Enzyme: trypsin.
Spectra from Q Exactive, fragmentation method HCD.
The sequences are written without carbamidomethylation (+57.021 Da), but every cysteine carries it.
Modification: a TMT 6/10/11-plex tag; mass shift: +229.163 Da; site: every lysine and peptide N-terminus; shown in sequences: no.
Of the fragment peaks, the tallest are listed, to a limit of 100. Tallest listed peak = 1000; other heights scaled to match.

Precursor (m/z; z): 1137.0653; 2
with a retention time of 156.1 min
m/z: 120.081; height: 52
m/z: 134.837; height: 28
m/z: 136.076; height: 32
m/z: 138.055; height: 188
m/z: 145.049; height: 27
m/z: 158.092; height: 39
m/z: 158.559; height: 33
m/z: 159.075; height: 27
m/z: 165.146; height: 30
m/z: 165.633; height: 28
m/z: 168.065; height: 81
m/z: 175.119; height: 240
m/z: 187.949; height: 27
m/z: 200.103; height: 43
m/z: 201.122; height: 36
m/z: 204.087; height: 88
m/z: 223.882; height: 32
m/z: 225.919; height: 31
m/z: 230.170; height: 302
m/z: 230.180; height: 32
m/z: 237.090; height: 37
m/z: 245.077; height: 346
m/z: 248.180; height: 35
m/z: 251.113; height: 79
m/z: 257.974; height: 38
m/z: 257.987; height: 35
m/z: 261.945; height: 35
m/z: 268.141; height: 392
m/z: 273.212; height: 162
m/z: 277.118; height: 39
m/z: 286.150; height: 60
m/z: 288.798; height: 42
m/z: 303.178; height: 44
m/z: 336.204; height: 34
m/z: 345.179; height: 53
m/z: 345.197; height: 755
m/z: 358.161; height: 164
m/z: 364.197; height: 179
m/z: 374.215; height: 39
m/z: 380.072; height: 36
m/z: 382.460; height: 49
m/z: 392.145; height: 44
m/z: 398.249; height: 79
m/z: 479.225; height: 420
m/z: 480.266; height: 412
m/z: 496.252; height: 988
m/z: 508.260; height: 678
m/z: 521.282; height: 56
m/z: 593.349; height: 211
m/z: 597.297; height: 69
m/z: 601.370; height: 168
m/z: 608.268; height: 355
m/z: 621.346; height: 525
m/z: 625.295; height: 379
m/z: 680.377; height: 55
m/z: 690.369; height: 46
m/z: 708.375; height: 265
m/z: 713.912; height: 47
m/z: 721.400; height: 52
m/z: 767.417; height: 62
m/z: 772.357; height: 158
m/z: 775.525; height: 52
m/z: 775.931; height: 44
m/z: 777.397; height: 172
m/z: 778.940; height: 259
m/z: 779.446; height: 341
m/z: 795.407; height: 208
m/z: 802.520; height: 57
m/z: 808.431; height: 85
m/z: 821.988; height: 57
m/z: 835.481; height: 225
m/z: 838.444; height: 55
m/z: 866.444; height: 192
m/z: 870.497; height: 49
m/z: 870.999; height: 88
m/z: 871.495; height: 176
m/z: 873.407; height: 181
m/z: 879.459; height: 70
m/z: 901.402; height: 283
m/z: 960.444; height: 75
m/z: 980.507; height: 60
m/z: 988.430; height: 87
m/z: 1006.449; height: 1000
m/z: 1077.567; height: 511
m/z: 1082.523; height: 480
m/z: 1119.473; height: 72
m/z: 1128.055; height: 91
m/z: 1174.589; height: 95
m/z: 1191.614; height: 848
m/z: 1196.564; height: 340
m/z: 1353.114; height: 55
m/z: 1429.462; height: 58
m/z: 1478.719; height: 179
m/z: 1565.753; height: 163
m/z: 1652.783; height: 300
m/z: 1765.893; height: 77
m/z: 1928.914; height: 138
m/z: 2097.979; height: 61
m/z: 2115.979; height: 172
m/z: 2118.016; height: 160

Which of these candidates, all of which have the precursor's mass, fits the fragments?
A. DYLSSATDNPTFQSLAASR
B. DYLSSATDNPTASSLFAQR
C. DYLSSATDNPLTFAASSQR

B fits best. Ion matches (b and y): 18 for A, 20 for B and 18 for C.

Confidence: 0.99
Interpreted peaks:
120.081: immonium F
136.076: immonium Y
158.092: y1-17
159.075: internal SA
175.119: y1
200.103: internal AQ
201.122: internal LS
230.170: intact tag
286.150: y2-17
303.178: y2
345.197: b1
374.215: y3
480.266: a2
508.260: b2
521.282: y4
593.349: a3
621.346: b3
680.377: a4
690.369: b4-18
708.375: b4
721.400: y6
767.417: a5
777.397: b5-18
795.407: b5
808.431: y7
866.444: b6
980.507: y9
1077.567: y10
1082.523: b8
1128.055: precursor-18^2+
1174.589: y11-17
1191.614: y11
1196.564: b9
1478.719: y14
1565.753: y15
1652.783: y16